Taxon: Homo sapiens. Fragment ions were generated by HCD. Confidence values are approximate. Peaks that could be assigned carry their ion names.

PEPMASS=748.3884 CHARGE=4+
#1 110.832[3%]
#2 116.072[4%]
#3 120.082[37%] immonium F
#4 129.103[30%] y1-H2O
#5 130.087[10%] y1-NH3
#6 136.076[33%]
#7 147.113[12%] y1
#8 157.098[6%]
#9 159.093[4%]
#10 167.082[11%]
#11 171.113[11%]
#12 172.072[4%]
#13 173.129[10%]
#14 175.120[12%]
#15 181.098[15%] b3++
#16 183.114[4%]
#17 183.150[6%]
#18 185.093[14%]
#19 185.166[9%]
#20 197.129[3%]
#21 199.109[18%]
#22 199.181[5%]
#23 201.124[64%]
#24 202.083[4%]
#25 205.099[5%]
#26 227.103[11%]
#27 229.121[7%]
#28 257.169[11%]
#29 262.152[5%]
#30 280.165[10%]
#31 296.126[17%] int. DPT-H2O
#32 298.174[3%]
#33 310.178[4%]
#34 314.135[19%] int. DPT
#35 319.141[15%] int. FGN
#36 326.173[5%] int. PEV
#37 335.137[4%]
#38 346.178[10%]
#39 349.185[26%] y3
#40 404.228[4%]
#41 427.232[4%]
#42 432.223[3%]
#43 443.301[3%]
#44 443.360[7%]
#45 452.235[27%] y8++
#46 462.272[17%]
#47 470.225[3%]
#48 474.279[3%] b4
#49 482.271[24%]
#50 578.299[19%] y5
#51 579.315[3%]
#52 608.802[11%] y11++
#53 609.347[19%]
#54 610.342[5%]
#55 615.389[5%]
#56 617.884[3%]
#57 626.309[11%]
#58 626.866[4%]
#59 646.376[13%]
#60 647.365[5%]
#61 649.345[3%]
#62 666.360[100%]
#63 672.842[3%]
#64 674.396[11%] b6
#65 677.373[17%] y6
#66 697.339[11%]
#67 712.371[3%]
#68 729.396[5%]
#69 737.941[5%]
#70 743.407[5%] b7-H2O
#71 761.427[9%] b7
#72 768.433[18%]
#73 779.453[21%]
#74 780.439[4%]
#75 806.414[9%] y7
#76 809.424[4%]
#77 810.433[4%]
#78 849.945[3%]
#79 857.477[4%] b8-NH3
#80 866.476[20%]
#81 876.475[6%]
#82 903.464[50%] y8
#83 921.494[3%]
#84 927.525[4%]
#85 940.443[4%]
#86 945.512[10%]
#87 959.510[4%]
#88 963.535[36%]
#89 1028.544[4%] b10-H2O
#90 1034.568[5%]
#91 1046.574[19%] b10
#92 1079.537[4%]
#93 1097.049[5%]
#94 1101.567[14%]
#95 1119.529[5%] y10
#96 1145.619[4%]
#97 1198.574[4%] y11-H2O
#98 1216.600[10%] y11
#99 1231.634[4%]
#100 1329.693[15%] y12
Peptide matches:
1. KTMISLSIGDPTVFGNLPTDPEVTQAMK (confidence 99%)
Elemental formula: C131H216N32O43S2
Calculated mass: 2989.5140 Da
Mass error: +3.5 ppm
Share of listed intensity explained: 36%
Cleavages seen: 14 of 27
From protein: Tyrosine aminotransferase (TAT, P17735)
Residues: 71-98